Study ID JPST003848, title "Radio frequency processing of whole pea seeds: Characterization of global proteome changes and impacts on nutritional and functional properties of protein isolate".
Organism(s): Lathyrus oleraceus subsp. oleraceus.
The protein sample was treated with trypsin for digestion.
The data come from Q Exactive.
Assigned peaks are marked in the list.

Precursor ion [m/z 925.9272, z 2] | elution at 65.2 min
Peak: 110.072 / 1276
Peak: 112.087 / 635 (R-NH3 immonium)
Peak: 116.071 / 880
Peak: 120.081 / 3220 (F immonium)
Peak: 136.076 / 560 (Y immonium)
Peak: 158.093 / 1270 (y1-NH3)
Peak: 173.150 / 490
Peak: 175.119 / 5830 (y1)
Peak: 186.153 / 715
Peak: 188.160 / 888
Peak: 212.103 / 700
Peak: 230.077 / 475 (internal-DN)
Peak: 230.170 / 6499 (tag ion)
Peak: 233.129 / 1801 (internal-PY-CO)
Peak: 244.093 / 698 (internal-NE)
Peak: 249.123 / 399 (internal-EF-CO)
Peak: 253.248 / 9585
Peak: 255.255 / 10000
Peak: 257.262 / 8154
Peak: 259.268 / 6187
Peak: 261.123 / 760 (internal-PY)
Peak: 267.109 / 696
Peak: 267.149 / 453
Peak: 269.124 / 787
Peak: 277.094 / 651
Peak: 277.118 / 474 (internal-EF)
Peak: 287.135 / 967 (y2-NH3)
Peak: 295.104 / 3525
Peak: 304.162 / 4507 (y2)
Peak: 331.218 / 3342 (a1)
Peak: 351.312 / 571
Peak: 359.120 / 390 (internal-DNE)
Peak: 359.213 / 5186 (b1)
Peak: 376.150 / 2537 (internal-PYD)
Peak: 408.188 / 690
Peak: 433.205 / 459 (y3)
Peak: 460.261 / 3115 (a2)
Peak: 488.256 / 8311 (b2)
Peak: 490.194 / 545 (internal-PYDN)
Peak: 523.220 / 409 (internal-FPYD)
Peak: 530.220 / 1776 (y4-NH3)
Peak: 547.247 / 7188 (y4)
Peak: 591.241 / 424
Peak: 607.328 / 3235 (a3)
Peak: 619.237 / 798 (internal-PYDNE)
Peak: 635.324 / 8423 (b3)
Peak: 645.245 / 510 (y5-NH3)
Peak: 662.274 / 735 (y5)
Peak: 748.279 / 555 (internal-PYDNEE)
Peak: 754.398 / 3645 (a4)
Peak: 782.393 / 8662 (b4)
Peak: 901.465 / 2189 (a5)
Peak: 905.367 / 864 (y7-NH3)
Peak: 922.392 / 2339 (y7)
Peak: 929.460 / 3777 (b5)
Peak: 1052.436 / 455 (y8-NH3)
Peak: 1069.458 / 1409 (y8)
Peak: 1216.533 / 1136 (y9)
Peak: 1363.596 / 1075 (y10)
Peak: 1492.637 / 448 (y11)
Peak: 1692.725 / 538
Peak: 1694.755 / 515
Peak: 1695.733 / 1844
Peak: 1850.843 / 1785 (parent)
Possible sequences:
  (+229.16)-EEFFFPYDNEER - 0.99
Explained intensity: 68% | Protein match: p54 protein (p54, O49927) | Protein positions: 463-474 | Neutral mass: 1849.840 Da | Residues whose order the peaks leave open: P6-Y7